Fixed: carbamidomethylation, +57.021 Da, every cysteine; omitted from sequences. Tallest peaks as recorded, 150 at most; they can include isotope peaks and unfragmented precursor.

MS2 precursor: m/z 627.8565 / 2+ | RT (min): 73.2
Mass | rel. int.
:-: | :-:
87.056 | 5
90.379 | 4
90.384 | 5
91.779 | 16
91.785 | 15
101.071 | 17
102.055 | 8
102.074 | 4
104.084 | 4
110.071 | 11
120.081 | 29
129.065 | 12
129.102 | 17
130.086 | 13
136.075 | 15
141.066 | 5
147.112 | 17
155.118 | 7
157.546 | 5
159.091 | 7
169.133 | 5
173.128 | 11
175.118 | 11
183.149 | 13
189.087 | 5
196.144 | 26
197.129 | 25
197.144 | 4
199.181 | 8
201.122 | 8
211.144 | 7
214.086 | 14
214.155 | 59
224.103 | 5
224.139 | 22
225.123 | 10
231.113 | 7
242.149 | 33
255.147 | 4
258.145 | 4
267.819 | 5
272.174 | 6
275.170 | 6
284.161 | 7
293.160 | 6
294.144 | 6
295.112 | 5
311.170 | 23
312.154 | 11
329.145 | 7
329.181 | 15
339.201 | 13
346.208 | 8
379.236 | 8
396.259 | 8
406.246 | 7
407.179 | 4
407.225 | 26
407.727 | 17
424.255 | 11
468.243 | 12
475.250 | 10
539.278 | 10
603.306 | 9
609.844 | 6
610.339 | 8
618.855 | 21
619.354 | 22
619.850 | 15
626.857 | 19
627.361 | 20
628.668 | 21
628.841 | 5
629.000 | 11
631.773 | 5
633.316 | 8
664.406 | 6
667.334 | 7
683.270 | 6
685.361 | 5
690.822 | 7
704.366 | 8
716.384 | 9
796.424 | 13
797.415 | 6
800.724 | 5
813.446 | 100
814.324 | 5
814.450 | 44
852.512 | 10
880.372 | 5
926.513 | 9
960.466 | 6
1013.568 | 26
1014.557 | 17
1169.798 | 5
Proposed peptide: QLSLPLQEAQK, high, 99%
Mods: none
Intensity explained: 57%
Bond coverage: 9 of 10
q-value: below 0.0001
From protein: AP-2 complex subunit alpha-1 (Ap2a1, P17426)
Residues: 881-891
Taxon: Mus musculus
Annotation: 101.071 is a1; 102.055 is imm(E); 102.074 is a1+i; 129.102 is y1-18; 130.086 is y1-17; 147.112 is y1; 173.128 is internal LS-28; 183.149 is internal LP-28; 201.122 is internal LS; 211.144 is internal LP; 214.155 is a2; 224.139 is b2-18; 225.123 is b2-17; 242.149 is b2; 258.145 is y2-17; 275.170 is y2; 311.170 is b3-18; 312.154 is b3-17; 329.145 is internal QEA; 329.181 is b3; 339.201 is internal PLQ; 346.208 is y3; 407.225 is y7(2+); 407.727 is y7(2+)+i; 424.255 is b4-18; 468.243 is internal PLQE; 475.250 is y4; 539.278 is internal PLQEA; 603.306 is y5; 618.855 is p-18(2+); 619.354 is p-18(2+)+i; 619.850 is p-18(2+)+2i; 667.334 is internal PLQEAQ; 716.384 is y6; 796.424 is y7-17; 813.446 is y7; 814.450 is y7+i; 1013.568 is y9

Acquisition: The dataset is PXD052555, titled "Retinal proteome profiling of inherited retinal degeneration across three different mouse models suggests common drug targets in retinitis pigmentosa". The sample analysed here came from Mus musculus. Experimental condition: material: retina; genotype: wild type; health: healthy; time: postnatal day 38; setting: dark rearing to postnatal day 28, then cyclic light rearing for 9 days; sex: male. The protein sample was treated with trypsin for digestion. Spectra were acquired by HCD fragmentation; the instrument was Q Exactive.